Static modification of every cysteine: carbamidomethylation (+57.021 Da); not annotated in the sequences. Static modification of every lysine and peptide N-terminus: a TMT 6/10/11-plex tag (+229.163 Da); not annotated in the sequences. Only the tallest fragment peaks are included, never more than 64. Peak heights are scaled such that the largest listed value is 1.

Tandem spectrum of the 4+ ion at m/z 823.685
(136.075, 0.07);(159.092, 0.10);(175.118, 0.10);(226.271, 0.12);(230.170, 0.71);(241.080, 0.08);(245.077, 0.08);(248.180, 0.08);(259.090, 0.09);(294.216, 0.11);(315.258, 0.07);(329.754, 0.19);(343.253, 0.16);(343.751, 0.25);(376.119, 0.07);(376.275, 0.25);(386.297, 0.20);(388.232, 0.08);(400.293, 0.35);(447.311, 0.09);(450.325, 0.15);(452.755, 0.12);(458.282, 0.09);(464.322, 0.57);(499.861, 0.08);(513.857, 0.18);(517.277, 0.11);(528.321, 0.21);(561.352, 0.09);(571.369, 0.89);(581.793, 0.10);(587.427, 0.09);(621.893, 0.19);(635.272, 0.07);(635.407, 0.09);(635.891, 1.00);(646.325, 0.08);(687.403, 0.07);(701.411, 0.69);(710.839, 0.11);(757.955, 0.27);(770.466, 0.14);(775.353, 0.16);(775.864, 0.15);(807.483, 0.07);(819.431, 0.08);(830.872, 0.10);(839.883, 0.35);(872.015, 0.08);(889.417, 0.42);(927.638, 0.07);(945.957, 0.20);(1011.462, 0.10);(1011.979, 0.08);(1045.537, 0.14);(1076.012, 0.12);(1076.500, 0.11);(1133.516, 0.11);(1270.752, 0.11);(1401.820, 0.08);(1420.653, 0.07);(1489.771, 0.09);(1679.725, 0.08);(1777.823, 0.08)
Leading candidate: KVIQVDEMIVEEEEEEENERK
How sure: confident, 99%
Not ruled out: none
Calculated monoisotopic mass: 3290.7160 Da | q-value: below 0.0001 | Protein match: Borealin (CDCA8, Q53HL2) | Organism: Homo sapiens | Measured neutral mass: 3290.711 Da | Order taken from the database: N18-R20
Ion assignments: 230.170: intact tag | 241.080: internal-EE-18 | 245.077: internal-DE | 259.090: internal-EE | 294.216: b1^2+ | 343.751: b2^2+ | 376.119: internal-DEM | 376.275: y1 | 388.232: y4^2+ | 400.293: b3^2+ | 452.755: y5^2+ | 464.322: b4^2+ | 513.857: b5^2+ | 517.277: y6^2+ | 571.369: b6^2+ | 581.793: y7^2+ | 587.427: b1 | 635.891: b7^2+ | 646.325: y8^2+ | 701.411: b8^2+ | 710.839: y9^2+ | 757.955: b9^2+ | 775.353: y10^2+ | 807.483: b10^2+ | 819.431: precursor-17^4+ | 830.872: y11-18^2+ | 839.883: y11^2+ | 872.015: b11^2+ | 889.417: y12^2+ | 927.638: b4 | 945.957: y13^2+ | 1076.012: y15^2+ | 1133.516: y16^2+ | 1401.820: b8 | 1777.823: y12

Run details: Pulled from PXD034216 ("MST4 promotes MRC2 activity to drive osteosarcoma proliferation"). Organism(s): Homo sapiens. Experimental condition: strain: SaOS-2; material: osteosarcoma cells; tmt mix: MST4 overexpression and empty vector control, three replicates each. Digestion enzyme: trypsin. MS instrument: Orbitrap Fusion | fragmentation: HCD.